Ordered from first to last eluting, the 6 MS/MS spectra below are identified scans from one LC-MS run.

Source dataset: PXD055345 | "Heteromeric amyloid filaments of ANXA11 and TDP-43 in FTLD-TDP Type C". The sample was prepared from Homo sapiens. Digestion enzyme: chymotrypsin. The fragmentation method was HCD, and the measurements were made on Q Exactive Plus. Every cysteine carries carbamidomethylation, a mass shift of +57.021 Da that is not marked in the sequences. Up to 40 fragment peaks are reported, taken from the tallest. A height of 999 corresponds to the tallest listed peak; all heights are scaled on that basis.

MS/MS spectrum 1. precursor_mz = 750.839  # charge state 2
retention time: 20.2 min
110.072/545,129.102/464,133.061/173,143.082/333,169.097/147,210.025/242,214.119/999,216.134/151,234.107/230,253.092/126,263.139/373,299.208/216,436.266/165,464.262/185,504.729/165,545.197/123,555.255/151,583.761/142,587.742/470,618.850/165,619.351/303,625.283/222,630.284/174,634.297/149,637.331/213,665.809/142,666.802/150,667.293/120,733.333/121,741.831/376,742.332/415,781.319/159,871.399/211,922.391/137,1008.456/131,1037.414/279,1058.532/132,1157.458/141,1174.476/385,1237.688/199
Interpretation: AAAIHDYEHTGTTN 0.99
Interpreted peaks: 133.061 (y1), 234.107 (y2), 630.284 (y6), 922.391 (y8), 1037.414 (y9), 1174.476 (y10), 587.742 (y10^2), 143.082 (b2), 214.119 (b3), 464.262 (b5), 871.399 (b8), 1008.456 (b9), 504.729 (b9^2), 555.255 (b10^2), 583.761 (b11^2), 1157.458 (y10-NH3), 625.283 (b12-H2O^2), 436.266 (a5), 741.831 (precursor-H2O^2), 742.332 (precursor-NH3^2), 253.092 (int HD), 545.197 (int HDYE), 110.072 (H immonium)

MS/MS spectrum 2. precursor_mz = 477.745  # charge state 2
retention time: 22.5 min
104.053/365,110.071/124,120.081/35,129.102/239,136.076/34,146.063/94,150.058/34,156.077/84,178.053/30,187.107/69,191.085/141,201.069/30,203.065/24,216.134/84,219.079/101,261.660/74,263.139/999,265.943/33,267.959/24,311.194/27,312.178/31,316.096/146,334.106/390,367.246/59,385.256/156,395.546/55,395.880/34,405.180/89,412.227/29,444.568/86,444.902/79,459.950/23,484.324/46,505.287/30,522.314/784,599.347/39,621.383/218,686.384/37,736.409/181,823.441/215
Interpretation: MSDVPIRH 0.99
Interpreted peaks: 156.077 (y1), 312.178 (y2), 522.314 (y4), 261.660 (y4^2), 621.383 (y5), 311.194 (y5^2), 736.409 (y6), 823.441 (y7), 412.227 (y7^2), 219.079 (b2), 334.106 (b3), 505.287 (y4-NH3), 201.069 (b2-H2O), 316.096 (b3-H2O), 191.085 (a2), 203.065 (int SD), 367.246 (int PIR), 104.053 (M immonium), 110.071 (H immonium)

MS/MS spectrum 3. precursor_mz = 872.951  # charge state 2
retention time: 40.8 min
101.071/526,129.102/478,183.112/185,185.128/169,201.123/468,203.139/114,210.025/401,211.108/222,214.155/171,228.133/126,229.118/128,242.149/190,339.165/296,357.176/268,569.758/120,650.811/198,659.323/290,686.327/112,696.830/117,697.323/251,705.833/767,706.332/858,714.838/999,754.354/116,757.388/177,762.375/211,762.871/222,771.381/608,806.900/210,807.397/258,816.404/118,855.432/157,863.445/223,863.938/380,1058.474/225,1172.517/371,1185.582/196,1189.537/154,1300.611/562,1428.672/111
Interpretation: EVQATDREENKQIAL via the M+1 peak 0.99
Interpreted peaks: 203.139 (y2), 229.118 (b2), 357.176 (b3), 1058.474 (b9), 1172.517 (b10), 1300.611 (b11), 650.811 (b11^2), 1428.672 (b12), 714.838 (b12^2), 771.381 (b13^2), 806.900 (b14^2), 185.128 (y2-H2O), 211.108 (b2-H2O), 339.165 (b3-H2O), 705.833 (b12-H2O^2), 706.332 (b12-NH3^2), 762.375 (b13-H2O^2), 762.871 (b13-NH3^2), 201.123 (a2), 863.445 (precursor-H2O^2), 863.938 (precursor-NH3^2), 214.155 (int QI-CO), 228.133 (int VQ), 242.149 (int QI), 101.071 (Q immonium), 807.397 (b14^2 isotope)

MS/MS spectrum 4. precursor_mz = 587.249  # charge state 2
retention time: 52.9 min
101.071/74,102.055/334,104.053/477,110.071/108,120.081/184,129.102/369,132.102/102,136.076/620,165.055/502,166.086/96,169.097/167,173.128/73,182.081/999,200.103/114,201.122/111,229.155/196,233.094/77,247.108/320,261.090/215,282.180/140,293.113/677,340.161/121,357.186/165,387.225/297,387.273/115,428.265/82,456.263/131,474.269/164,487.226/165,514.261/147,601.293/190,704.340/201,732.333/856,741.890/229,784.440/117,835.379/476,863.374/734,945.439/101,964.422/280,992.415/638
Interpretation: LREDSMMEY 0.99
Interpreted peaks: 182.081 (y1), 514.261 (b4), 601.293 (b5), 732.333 (b6), 863.374 (b7), 992.415 (b8), 293.113 (y2-H2O), 704.340 (a6), 835.379 (a7), 964.422 (a8), 233.094 (int ME-CO), 261.090 (int ME), 102.055 (E immonium), 104.053 (M immonium), 136.076 (Y immonium)

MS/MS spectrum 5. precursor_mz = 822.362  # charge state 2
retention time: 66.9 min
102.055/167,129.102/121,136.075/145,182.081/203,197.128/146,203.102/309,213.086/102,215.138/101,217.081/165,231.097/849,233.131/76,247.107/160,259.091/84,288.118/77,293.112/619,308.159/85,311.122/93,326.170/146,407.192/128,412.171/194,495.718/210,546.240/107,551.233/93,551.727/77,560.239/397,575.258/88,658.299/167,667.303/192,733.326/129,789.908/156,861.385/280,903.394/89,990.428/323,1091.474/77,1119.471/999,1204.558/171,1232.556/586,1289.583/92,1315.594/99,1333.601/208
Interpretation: TDAMRSAQEEITEY 0.99
Interpreted peaks: 182.081 (y1), 311.122 (y2), 412.171 (y3), 217.081 (b2), 288.118 (b3), 575.258 (b5), 733.326 (b7), 861.385 (b8), 990.428 (b9), 495.718 (b9^2), 1119.471 (b10), 560.239 (b10^2), 1232.556 (b11), 1333.601 (b12), 667.303 (b12^2), 293.112 (y2-H2O), 551.233 (b10-H2O^2), 551.727 (b10-NH3^2), 1315.594 (b12-H2O), 658.299 (b12-H2O^2), 1091.474 (a10), 1204.558 (a11), 197.128 (int IT-H2O), 203.102 (int TE-CO), 213.086 (int TE-H2O), 215.138 (int IT), 231.097 (int TE), 259.091 (int EE), 102.055 (E immonium), 136.075 (Y immonium)

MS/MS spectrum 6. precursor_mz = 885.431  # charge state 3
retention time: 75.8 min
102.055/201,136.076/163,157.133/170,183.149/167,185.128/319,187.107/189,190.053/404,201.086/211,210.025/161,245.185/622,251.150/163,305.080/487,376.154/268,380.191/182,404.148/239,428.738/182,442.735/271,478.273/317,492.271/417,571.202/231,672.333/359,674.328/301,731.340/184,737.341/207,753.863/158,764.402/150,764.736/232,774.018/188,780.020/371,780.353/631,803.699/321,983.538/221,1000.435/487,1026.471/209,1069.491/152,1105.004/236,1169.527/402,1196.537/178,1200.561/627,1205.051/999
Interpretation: MREKEPIVGSTDYGKDEDSAEALL via the M+1 peak 0.90
Interpreted peaks: 245.185 (y2), 674.328 (b5), 442.735 (b7^2), 983.538 (b8), 492.271 (b8^2), 672.333 (b12^2), 753.863 (b13^2), 1069.491 (b19^2), 1105.004 (b20^2), 1169.527 (b21^2), 1205.051 (b22^2), 1196.537 (b22-NH3^2), 102.055 (E immonium), 136.076 (Y immonium)